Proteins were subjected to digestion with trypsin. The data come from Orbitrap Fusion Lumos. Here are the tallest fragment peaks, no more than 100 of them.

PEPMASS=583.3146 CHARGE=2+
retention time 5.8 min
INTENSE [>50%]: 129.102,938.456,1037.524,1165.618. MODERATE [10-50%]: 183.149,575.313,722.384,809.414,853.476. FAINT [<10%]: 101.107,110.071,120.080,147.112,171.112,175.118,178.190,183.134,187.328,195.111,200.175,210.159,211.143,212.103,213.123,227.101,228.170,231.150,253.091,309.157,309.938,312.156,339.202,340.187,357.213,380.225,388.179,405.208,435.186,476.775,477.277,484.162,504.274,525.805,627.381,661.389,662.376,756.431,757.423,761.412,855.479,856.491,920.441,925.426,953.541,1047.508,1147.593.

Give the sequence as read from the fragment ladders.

The neutral mass of the precursor (m/z 583.3146, 2+) is 1164.615 Da.

The y series goes from the C-terminus, and its starting value is water plus a proton (19.018):
y1 175.118: +156.100 = R
y3 405.208: +230.090 = a gap (could be E + T, or M + V, in either order)
y4 504.274: +99.066 = V
y5 575.313: +71.039 = A
y6 722.384: +147.071 = F
y7 809.414: +87.030 = S
y8 938.456: +129.042 = E
y9 1037.524: +99.068 = V
Delta mass, final y ion to intact peptide (MH+): 128.10 = K

In the b series, reading runs from the N-terminus and begins at a proton (1.007):
b2 228.170: +227.163 = a gap (could be K + V, in either order)
b3 357.213: +129.043 = E
b ion 761.412: +404.199 = an unresolved gap
Last b -> MH+ - H2O (whole peptide): 386.20 = an unresolved gap

Partial sequence: KVESFAV[230.090 Da]R.

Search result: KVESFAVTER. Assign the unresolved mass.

- TE: calculated 230.090, observed 230.090
The peptide's calculated mass is 1164.614 Da.

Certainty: 99%
Ions assigned: {"101.11": "a(1)", "120.08": "imm F", "171.11": "internal-AV", "175.12": "y(1)", "200.18": "a(2)", "210.16": "b(2)-H2O", "211.14": "b(2)-NH3", "228.17": "b(2)", "339.20": "b(3)-H2O", "340.19": "b(3)-NH3", "357.21": "b(3)", "388.18": "y(3)-NH3", "405.21": "y(3)", "435.19": "internal-ESFA", "504.27": "y(4)", "575.31": "y(5)", "722.38": "y(6)", "761.41": "b(7)", "809.41": "y(7)", "920.44": "y(8)-H2O", "938.46": "y(8)", "1037.52": "y(9)", "1165.62": "precursor"}